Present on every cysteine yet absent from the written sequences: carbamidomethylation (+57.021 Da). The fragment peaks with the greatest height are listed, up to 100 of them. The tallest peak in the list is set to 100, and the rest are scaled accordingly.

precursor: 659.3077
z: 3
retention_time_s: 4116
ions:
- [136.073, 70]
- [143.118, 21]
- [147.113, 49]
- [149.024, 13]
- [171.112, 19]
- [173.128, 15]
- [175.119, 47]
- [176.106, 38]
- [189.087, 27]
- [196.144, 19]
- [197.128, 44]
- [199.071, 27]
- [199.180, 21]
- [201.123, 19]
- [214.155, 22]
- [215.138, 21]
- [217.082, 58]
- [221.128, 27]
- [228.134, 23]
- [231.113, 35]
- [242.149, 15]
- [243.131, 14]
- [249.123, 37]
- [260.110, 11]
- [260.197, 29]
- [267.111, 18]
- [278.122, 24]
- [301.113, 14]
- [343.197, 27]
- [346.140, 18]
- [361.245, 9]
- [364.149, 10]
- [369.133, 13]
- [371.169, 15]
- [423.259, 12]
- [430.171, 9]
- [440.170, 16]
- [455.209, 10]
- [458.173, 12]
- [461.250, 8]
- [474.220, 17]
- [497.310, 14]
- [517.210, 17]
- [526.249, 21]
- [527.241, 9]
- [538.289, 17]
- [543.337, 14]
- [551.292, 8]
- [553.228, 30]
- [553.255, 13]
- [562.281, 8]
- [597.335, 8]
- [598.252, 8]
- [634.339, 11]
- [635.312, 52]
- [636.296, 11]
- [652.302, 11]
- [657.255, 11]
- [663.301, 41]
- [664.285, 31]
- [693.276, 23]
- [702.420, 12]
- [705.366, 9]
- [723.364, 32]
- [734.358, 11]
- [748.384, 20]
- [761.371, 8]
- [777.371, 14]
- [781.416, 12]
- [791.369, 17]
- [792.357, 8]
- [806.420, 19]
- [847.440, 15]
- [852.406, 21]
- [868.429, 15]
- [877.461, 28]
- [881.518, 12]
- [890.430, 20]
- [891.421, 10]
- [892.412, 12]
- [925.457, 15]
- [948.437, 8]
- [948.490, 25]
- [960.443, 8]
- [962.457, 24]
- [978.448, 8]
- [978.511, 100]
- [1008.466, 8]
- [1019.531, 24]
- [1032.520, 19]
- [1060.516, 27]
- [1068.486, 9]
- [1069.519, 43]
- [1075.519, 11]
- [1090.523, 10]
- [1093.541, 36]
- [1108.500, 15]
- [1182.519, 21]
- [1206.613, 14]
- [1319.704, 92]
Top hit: QLACAHINSEEGQDYLK
Match confidence: 99%
Close rivals: -
PTMs: only the fixed ones; Chemical formula: C83H130N24O30S; Calculated mass: 1974.9105 Da; Species: Schistosoma mansoni; Order not shown by the fragments: Q1-L2, A3-I7, S9-E10, G12-Q13
Marked peaks:
Imm-Y: 136.073
y1: 147.113
a2: 214.155
b2: 242.149
y2: 260.197
int(GQD): 301.113
int(CAH): 369.133
y3: 423.259
int(ACAH): 440.170
b4-H2O: 455.209
b5-H2O: 526.249
y4: 538.289
b6-H2O: 663.301
b6-NH3: 664.285
y6: 723.364
b7-NH3: 777.371
y7: 852.406
b8-H2O: 890.430
b8-NH3: 891.421
b9-NH3: 978.448
y9: 1068.486
y10: 1182.519

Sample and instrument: Organism of origin: Schistosoma mansoni. Proteins were cut into peptides with trypsin.